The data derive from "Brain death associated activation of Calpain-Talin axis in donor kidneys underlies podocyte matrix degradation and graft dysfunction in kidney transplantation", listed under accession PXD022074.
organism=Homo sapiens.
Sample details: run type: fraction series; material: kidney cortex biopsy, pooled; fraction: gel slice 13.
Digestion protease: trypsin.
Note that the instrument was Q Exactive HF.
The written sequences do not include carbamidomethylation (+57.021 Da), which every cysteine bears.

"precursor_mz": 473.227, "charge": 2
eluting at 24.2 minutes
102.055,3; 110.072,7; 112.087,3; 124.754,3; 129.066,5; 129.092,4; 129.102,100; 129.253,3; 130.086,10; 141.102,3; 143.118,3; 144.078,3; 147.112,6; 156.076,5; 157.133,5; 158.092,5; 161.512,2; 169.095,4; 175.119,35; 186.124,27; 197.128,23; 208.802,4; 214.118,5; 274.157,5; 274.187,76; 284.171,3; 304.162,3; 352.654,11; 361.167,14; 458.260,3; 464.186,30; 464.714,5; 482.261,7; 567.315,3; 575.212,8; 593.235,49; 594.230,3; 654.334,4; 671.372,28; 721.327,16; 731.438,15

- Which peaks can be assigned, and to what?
  m/z 175.119: y1
m/z 304.162: y2
m/z 464.186: y3
m/z 593.235: y4
m/z 721.327: y5
m/z 361.167: y5 2+
m/z 482.261: b4
m/z 158.092: y1-NH3
m/z 352.654: y5-NH3 2+
m/z 197.128: a2
m/z 464.714: prec-NH3 2+
m/z 102.055: imm. E
m/z 112.087: imm. R-NH3

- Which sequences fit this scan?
  [Gln->pyro-Glu]-QIKECER (99%)

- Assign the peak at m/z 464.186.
  mz=464.186; ion=y3; description=the last 3 residues (CER), charge 1+

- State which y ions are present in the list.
  y1, y2, y3, y4 and y5.